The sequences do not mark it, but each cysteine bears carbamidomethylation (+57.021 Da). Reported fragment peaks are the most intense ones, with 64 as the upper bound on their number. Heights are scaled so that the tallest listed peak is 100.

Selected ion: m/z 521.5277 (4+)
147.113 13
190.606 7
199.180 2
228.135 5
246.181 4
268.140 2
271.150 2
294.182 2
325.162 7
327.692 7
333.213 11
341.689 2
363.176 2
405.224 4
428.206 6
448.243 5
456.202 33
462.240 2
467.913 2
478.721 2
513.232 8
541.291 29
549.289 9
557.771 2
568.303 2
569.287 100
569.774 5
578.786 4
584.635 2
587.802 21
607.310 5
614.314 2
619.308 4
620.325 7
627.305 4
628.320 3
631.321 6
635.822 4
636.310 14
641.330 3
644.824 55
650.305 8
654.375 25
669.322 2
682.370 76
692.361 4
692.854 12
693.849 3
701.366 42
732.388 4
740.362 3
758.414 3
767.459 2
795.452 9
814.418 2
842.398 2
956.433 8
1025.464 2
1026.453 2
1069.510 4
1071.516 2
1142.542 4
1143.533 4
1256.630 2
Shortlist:
1) (-17.03)-QRGMLILNGFRGHATDSVK, high, 99%
Mods: cyclisation to pyroglutamate on the N-terminus
Precursor error: +1.2 ppm
Bond coverage: 13 of 18
Species: Homo sapiens
Observed mass: 2082.082 Da
Explained peaks:
147.113 13 y1
190.606 7 none
199.180 2 none
228.135 5 int(LN)
246.181 4 y2
268.140 2 b2
271.150 2 none
294.182 2 none
325.162 7 b3
327.692 7 none
333.213 11 y3
341.689 2 b6^2
363.176 2 none
405.224 4 none
428.206 6 a4
448.243 5 y4
456.202 33 b4
462.240 2 none
467.913 2 y13^3
478.721 2 none
513.232 8 none
541.291 29 a5
549.289 9 y5
557.771 2 none
568.303 2 none
569.287 100 b5
569.774 5 none
578.786 4 none
584.635 2 none
587.802 21 y11^2
607.310 5 none
614.314 2 none
619.308 4 none
620.325 7 y6
627.305 4 none
628.320 3 none
631.321 6 none
635.822 4 y12-H2O^2
636.310 14 y12-NH3^2
641.330 3 none
644.824 55 y12^2
650.305 8 none
654.375 25 a6
669.322 2 none
682.370 76 b6
692.361 4 y13-H2O^2
692.854 12 y13-NH3^2
693.849 3 none
701.366 42 y13^2
732.388 4 b13^2
740.362 3 y7-NH3
758.414 3 none
767.459 2 a7
795.452 9 b7
814.418 2 none
842.398 2 none
956.433 8 none
1025.464 2 none
1026.453 2 none
1069.510 4 none
1071.516 2 none
1142.542 4 none
1143.533 4 none
1256.630 2 none

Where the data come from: Species of origin: Homo sapiens. Sample details: strain: U2OS; treatment: hydroxyurea; time: 24 h; extract: His10-SUMO-2 conjugate purification (denaturing). Protease used: trypsin. The experiment used HCD for fragmentation.